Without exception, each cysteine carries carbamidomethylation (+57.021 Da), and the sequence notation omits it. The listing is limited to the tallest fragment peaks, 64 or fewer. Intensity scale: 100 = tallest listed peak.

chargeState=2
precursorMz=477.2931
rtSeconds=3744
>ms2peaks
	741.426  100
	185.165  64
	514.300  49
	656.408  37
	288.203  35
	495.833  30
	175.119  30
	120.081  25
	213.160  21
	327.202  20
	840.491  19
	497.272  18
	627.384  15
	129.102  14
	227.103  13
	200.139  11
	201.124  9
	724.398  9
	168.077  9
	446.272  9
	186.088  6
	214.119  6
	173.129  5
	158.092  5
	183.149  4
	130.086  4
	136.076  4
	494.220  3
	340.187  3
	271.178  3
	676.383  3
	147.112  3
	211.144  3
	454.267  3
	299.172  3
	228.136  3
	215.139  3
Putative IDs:
1. IVNLPEIR, 99%
Modified residues: none
Calculated monoisotopic mass: 952.5706 Da
Precursor mass error: +1.1 ppm
Intensity explained: 72%
Backbone bonds with an ion: 6 of 7
Source protein: Large ribosomal subunit protein bL9c (LOC101262888, A0A3Q7IYZ2)
Residues: 159-166
Organism: Solanum lycopersicum
Order not shown by the fragments: P5-E6
Assignments:
  741.426 y_6
  185.165 a_2
  514.300 y_4
  288.203 y_2
  175.119 y_1
  213.160 b_2
  327.202 b_3
  840.491 y_7
  497.272 y_4-NH3
  627.384 y_5
  227.103 internal-PE
  200.139 internal-NL-CO
  724.398 y_6-NH3
  214.119 internal-VN
  158.092 y_1-NH3
  183.149 internal-LP-CO
  340.187 internal-LPE
  271.178 y_2-NH3
  211.144 internal-LP
  228.136 internal-NL

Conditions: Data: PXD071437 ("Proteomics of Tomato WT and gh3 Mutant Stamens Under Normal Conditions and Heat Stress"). This one is from Solanum lycopersicum. Conditions of this sample: strain: Micro-Tom; material: stamens from 10 mm floral buds. Proteins were proteolysed with trypsin. Which instrument? Q Exactive.